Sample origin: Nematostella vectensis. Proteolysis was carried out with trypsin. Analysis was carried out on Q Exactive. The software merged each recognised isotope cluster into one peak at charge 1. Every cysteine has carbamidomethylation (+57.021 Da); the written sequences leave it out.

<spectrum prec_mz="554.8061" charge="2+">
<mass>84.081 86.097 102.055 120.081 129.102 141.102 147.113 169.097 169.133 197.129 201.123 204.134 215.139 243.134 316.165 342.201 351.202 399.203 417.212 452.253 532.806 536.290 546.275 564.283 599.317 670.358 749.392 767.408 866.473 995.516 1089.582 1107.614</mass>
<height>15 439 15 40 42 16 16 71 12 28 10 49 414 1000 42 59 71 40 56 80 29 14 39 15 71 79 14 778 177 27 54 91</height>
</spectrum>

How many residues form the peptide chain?
10 residues long.

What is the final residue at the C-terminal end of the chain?
K (lysine).

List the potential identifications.
IEVPAFTFGK
Probability: 99%

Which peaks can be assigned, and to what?
imm(K-NH3) 84.08
imm(L/I) 86.10
imm(E) 102.06
imm(F) 120.08
y1-H2O+ 129.10
internal PA-CO 141.10
y1+ 147.11
internal PA 169.10
internal VP-CO 169.13
internal VP 197.13
y2+ 204.13
a2+ 215.14
b2+ 243.13
internal PAF 316.17
b3+ 342.20
y3+ 351.20
internal PAFT 417.21
y4+ 452.25
internal PAFTF 564.28
y5+ 599.32
y6+ 670.36
y7-H2O+ 749.39
y7+ 767.41
y8+ 866.47
y9+ 995.52

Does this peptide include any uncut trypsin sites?
It has none.

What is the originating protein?
Elongation factor 1-gamma (NEMVEDRAFT_v1g178546, A7RIW1), residues 29 to 38.

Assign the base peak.
The m/z 243.134 peak is b2+, meaning the first 2 residues (IE), charge 1+.

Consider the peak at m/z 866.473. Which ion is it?
m/z 866.473 is y8+: the last 8 residues (VPAFTFGK), charge 1+.